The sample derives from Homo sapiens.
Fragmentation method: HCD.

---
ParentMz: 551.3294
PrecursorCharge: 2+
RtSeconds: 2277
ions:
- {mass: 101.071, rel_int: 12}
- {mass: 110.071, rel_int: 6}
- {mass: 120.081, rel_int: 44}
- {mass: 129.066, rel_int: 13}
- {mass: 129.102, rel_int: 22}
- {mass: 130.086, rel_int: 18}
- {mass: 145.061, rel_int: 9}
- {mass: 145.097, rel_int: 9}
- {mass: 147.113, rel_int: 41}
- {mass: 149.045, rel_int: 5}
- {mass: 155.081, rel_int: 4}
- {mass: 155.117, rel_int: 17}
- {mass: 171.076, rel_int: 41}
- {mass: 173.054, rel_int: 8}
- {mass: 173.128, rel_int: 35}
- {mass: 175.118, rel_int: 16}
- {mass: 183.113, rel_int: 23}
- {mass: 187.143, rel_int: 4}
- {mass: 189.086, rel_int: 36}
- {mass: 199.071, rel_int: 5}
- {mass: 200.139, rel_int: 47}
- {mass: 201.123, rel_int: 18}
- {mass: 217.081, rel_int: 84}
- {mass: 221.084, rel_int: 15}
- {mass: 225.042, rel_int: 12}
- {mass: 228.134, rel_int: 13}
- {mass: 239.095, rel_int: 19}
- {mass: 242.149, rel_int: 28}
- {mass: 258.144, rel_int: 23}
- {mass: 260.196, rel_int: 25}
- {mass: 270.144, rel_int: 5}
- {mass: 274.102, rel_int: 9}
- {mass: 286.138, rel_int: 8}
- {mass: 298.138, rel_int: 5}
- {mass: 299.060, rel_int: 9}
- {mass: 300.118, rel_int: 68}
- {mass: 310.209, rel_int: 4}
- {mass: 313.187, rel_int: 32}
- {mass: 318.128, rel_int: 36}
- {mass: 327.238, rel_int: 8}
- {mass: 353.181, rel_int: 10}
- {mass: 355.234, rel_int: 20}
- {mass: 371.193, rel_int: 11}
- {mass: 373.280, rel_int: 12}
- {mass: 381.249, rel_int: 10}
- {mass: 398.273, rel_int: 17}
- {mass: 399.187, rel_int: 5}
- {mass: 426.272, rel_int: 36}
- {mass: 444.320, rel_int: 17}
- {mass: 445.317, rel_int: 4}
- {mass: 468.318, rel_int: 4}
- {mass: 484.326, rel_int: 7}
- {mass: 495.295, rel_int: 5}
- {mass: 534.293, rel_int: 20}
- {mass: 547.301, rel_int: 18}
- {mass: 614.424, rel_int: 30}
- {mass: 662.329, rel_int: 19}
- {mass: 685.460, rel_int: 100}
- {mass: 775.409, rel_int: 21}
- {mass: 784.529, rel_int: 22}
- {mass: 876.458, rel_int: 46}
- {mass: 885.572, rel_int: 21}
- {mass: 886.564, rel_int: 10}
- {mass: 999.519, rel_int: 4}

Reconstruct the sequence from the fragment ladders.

From precursor m/z 551.3294 and charge 2+, the neutral mass comes to 1100.644 Da.

y series, read from the C-terminus, starting from water plus a proton (19.018):
y1 147.113: +128.095 = K
y2 260.196: +113.083 = L/I
y3 373.280: +113.084 = L/I
y4 444.320: +71.040 = A
y6 614.424: +170.104 = a gap that may be A + V, or G + L/I (this step gives no order)
y7 685.460: +71.036 = A
y8 784.529: +99.069 = V
y9 885.572: +101.043 = T
Final y -> MH+: 216.08 = a gap that may be D + T, or E + S (this step gives no order)

In the b series, reading runs from the N-terminus and begins at a proton (1.007):
b2 217.081: +216.074 = a gap that may be D + T, or E + S (this step gives no order)
b3 318.128: +101.047 = T

Partial sequence: [216.074]TVA[170.104]ALLK. Read L as L or I.

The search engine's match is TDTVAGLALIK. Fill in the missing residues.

216.074: TD, 216.075 by calculation
170.104: GL, 170.106 by calculation
Calculated mass 1100.644 Da; observed 1100.644 Da.

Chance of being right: 99%
Assignments: y1 147.11, y2 260.20, y3 373.28, y4 444.32, y6 614.42, y7 685.46, y8 784.53, y9 885.57, b2 217.08, b3 318.13, y1-H2O 129.10, y1-NH3 130.09, b2-H2O 199.07, b3-H2O 300.12, b4-H2O 399.19, a2 189.09, int(VAG) 228.13, int(AGL) 242.15, int(AGLA) 313.19, int(GLAL) 355.23